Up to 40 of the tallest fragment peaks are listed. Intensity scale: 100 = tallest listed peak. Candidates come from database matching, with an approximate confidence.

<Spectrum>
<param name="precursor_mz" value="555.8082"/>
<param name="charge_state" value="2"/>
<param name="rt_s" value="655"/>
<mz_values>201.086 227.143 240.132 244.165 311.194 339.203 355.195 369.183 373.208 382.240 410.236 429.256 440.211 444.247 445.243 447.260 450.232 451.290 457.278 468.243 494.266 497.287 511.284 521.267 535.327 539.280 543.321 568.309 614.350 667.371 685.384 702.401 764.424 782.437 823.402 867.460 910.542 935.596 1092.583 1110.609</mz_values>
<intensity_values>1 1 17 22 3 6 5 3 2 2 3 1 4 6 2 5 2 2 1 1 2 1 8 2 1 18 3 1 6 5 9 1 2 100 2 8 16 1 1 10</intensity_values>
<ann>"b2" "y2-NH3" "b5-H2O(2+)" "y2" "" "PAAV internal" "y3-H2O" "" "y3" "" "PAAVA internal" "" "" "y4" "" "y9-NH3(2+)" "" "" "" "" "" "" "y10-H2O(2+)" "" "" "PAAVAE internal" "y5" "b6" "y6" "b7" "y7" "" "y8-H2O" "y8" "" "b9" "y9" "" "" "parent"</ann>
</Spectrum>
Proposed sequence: AEKPAAVAEPK, 99%
Mods: none; Monoisotopic mass: 1109.6081 Da; Mass error: -5.6 ppm; Share of listed intensity explained: 89%; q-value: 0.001; Observed mass: 1109.602 Da; Order not fixed by the main ion series: A1-E2, P10-K11

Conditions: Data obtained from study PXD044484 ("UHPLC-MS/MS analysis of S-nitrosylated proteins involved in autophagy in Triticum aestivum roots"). Species: Triticum aestivum. The sample: strain: Kazanskaya Yubileinaya; material: root tips; extract: water-soluble proteins, in-gel trypsin digest of excised gel band. Protein digestion was performed with trypsin. Instrument used: timsTOF Pro 2.